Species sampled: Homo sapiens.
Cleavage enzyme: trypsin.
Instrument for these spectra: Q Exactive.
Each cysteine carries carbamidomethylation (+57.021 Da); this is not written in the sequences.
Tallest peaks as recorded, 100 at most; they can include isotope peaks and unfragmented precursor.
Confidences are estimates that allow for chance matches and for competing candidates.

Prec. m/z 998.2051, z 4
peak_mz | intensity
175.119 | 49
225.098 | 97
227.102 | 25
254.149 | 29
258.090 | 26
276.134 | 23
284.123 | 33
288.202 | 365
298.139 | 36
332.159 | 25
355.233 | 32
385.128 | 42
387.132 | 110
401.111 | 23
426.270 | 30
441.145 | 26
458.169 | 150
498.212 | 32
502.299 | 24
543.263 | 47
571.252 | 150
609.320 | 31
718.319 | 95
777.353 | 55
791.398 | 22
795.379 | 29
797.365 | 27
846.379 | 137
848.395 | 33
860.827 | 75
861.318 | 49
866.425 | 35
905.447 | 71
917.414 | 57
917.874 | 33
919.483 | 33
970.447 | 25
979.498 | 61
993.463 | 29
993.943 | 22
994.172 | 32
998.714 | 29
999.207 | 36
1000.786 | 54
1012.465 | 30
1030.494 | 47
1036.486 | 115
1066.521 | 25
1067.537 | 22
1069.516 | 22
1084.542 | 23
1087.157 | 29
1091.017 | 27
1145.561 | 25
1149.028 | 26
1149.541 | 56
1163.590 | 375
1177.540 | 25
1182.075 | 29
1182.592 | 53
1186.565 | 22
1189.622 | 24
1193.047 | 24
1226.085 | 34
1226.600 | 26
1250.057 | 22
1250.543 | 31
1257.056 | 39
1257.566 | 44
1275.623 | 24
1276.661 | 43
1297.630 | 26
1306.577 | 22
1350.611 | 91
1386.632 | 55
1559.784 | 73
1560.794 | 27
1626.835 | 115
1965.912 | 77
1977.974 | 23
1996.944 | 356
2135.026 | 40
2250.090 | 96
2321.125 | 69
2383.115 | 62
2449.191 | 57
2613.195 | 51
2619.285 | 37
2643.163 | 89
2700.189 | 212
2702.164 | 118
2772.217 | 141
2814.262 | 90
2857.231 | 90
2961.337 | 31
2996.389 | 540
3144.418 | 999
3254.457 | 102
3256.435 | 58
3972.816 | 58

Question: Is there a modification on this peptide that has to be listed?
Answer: None.

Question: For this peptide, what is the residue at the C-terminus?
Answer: The residue is arginine (R).

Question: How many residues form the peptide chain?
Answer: It contains 34 residues.

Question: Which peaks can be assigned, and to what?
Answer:
m/z 175.119: y1
m/z 227.102: int(PE)
m/z 258.090: b2
m/z 276.134: int(FQ)
m/z 288.202: y2
m/z 298.139: int(PEA)
m/z 332.159: int(PSF)
m/z 387.132: b3
m/z 458.169: b4
m/z 502.299: y4
m/z 571.252: b5
m/z 718.319: b6
m/z 777.353: y6
m/z 846.379: b7
m/z 905.447: y7
m/z 993.943: p-NH3(4+)
m/z 1036.486: y8
m/z 1149.541: a10
m/z 1177.540: b10
m/z 1965.912: y16
m/z 2643.163: y22
m/z 2700.189: y23
m/z 3144.418: y27
m/z 3254.457: y28-H2O

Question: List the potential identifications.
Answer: CPEALFQPSFLGMESCGIHETTFNSIMKCDVDIR - secure

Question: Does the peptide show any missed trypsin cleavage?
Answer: Yes: after K28 (1 in all).

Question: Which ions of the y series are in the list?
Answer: y1, y2, y4, y6, y7, y8, y16, y22, y23 and y27.